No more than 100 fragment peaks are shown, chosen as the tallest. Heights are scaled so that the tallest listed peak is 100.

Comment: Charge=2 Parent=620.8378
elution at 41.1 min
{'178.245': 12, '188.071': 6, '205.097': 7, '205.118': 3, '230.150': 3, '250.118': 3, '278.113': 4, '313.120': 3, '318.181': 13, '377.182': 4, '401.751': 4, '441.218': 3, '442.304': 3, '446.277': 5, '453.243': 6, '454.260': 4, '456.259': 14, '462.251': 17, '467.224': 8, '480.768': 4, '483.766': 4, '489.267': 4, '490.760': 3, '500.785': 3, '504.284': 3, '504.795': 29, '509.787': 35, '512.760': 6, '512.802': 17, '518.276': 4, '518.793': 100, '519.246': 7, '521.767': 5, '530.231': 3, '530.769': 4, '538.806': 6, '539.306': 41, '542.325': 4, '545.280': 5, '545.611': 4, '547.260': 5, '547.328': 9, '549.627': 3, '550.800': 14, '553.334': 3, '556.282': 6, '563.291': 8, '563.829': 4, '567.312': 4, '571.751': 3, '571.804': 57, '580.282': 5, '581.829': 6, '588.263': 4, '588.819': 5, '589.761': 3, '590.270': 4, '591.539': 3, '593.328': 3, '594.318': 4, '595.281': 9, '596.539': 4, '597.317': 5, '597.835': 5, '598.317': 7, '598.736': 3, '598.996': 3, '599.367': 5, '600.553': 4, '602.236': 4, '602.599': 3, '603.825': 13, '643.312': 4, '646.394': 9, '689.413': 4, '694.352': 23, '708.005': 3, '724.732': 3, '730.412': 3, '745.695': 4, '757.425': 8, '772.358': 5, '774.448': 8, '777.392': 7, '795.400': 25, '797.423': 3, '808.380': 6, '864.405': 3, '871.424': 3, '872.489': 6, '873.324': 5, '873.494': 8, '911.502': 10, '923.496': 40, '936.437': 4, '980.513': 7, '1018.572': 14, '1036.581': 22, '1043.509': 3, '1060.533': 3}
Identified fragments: y1 +W 205.10, y2 +I 318.18, y3 +K 446.28, y4 +T 547.33, y5 +V 646.39, y6 +Q 774.45, y7 +H 911.50, y7^2 456.26, y8^2 +I 512.80, b4 467.22, b5 +Q 595.28, b6 +V 694.35, b7 +T 795.40, b8 +K 923.50, b8^2 462.25, b9 +I 1036.58, b9^2 518.79, y6-17 757.43, y8-17^2 504.28, b7-18 777.39, b8-18^2 453.24, b9-18 1018.57, b9-18^2 509.79, internal TK 230.15, internal VTKI 442.30
Top candidate: SEIHQVTKIW
Probability correct: 99%
Modified residues: none | Calculated mass: 1239.6612 Da | Precursor error: -0.1 ppm | Share of listed intensity explained: 47% | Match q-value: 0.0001 | Organism: Homo sapiens | Precursor neutral mass: 1239.661 Da

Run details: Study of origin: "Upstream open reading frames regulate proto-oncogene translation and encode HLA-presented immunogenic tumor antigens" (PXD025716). Derived from Homo sapiens. Sample details: material: CD34-enriched hematopoietic progenitor cells from mobilized blood; clinical group: benign (no hematological malignancy); extract: HLA class I peptides (W6/32 immunoaffinity); method: nano-LC-MS/MS, Orbitrap Fusion Lumos, CID, positive. Measurement was carried out with no protease digestion. Fragmentation technique: CID.